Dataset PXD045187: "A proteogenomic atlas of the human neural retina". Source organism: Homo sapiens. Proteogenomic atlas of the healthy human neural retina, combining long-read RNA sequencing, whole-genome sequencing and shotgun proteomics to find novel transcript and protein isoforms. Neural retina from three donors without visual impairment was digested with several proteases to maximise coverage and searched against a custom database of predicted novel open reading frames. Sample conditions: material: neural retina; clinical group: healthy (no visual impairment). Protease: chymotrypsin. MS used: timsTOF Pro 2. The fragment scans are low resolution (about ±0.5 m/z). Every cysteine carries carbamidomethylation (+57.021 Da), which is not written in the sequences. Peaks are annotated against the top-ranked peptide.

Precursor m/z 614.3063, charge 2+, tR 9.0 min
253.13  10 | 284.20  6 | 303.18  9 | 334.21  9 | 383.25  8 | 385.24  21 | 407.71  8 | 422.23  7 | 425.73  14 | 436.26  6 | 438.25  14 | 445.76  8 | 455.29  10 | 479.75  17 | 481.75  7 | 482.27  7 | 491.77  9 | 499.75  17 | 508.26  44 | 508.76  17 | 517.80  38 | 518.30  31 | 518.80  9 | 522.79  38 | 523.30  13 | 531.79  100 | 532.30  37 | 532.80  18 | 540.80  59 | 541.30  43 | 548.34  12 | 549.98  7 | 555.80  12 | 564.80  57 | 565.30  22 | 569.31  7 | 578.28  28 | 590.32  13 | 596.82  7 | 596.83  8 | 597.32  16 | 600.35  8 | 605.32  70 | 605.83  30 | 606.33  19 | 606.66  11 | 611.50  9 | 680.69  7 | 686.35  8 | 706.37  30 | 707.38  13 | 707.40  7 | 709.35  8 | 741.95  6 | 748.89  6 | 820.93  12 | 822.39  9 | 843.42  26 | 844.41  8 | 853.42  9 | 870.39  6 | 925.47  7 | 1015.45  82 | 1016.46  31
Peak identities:
- y2 +HF, 303.18
- y5 +STS, 578.28
- y6 +K, 706.37
- y7 +H, 843.42
- y7++, 422.23
- y8++ +D, 479.75
- y9 +G, 1015.45
- y9++, 508.26
- y10++ +I, 564.80
- b4, 385.24
- b9, 925.47
- b10++ +H, 531.79
- precursor-H2O++, 605.32
- y6 13C, 707.38
- y7 13C, 844.41
- y9 13C, 1016.46
Ranking:
1. VIGDHKSTSHF (prob. 0.99)
Chemical formula: C54H82N16O17; Bonds covered: 8 of 10; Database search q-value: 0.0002; Protein: Small acidic protein (SMAP, O00193); Position in protein: 57-67; Organism: Homo sapiens